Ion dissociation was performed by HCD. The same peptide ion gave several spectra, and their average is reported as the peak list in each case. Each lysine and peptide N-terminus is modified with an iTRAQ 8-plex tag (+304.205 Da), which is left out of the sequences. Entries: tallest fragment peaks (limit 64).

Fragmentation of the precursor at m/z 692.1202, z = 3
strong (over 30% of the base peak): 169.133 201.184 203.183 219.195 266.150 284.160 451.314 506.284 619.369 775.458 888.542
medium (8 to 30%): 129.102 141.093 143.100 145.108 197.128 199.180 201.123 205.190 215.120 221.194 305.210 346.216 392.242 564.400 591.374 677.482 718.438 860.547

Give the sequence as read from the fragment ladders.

At charge 3+, a precursor m/z of 692.1202 gives a neutral mass of 2073.339 Da.

y series | from C-terminus | start H2O + H+ (19.018):
y1 451.314: +432.296 = K(+304.21)
y2 564.400: +113.086 = L/I
y3 677.482: +113.082 = L/I
Remainder from the last y ion to MH+: 1396.86 = residues not identified by this step

b ladder from the N-terminus, baseline proton = 1.007:
b1 392.242: +391.235 = S with the terminal +304.21
b2 506.284: +114.042 = N
b3 619.369: +113.085 = L/I
b4 718.438: +99.069 = V
b5 775.458: +57.020 = G
b6 888.542: +113.084 = L/I

Across the two ladders, b 888.542 to the complement of y 677.482: 509.33 = residues not identified by this step

Reading, N- to C-terminus: SNLVGL(509.33 Da)LLK (unresolved stretches are given as masses). Read L as L or I.

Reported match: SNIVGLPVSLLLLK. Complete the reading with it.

PVSLL weighs 509.321, for the gap of 509.33.
The peptide's calculated mass is 2073.339 Da.

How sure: very strong, 99%
Fragment matches:
169.13 internal-PV-CO
197.13 internal-PV
201.12 internal-SL
266.15 internal-PVS-H2O
284.16 internal-PVS
305.21 cleaved tag
392.24 b1+
451.31 y1+
506.28 b2+
564.40 y2+
591.37 a3+
619.37 b3+
677.48 y3+
718.44 b4+
775.46 b5+
860.55 a6+
888.54 b6+